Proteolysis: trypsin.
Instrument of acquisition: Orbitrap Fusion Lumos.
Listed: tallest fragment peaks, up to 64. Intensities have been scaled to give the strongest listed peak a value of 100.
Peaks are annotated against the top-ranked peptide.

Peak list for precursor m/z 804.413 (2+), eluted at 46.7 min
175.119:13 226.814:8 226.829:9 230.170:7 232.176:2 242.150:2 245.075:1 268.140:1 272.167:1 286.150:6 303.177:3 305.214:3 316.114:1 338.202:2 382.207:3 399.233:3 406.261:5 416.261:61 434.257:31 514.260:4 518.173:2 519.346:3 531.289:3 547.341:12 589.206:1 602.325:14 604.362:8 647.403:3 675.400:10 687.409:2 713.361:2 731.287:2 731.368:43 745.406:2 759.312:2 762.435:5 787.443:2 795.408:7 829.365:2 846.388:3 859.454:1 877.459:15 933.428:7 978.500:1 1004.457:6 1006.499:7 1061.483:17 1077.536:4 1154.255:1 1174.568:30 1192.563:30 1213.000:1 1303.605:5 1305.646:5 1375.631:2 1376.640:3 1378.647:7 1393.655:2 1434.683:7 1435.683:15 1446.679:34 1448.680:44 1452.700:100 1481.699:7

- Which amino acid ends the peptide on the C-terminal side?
  It is arginine (R).

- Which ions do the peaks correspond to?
  175.119 is y1 +R, 303.177 is y2 +Q, 416.261 is y3 +L, 531.289 is y4 +D, 602.325 is y5 +A, 731.368 is y6 +E, 846.388 is y7 +D, 933.428 is y8 +S, 1004.457 is y9 +A, 1061.483 is y10 +G, 1174.568 is y11 +L, 434.257 is b1 +[+304.2071]-E, 547.341 is b2 +L, 604.362 is b3 +G, 675.400 is b4 +A, 762.435 is b5 +S, 877.459 is b6 +D, 1006.499 is b7 +E, 1077.536 is b8 +A, 1192.563 is b9 +D, 1305.646 is b10 +L, 286.150 is y2-NH3, 399.233 is y3-NH3, 514.260 is y4-NH3, 713.361 is y6-H2O, 829.365 is y7-NH3, 859.454 is b6-H2O, 406.261 is a1, 519.346 is a2, 647.403 is a4, 978.500 is a7, 795.408 is precursor-H2O++, 242.150 is internal LQ, 245.075 is internal DE, 316.114 is internal DEA, 305.214 is whole tag

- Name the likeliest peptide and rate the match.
  [+304.2071]-ELGASDEADLQR [secure]

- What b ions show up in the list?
  b1, b2, b3, b4, b5, b6, b7, b8, b9 and b10.